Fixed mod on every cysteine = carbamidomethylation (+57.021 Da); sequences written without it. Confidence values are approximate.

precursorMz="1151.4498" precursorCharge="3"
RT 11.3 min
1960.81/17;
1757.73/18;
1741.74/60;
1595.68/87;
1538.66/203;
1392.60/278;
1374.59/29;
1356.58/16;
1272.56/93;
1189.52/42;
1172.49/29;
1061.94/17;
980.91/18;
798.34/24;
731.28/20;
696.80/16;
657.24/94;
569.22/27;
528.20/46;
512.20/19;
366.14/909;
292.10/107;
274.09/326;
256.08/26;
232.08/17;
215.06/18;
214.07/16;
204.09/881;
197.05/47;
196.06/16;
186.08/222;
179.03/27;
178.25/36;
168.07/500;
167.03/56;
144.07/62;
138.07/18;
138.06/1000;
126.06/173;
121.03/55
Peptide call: unknown
Measured neutral mass: 3451.328 Da

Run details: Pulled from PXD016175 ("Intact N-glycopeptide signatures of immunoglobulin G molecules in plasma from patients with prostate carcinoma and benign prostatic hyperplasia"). Organism: Homo sapiens. Conditions of this sample: material: blood plasma, purified IgG; clinical group: benign prostatic hyperplasia; extract: HILIC N-glycopeptide enrichment. Digested with trypsin. Run on Orbitrap Fusion Lumos, fragmented with HCD.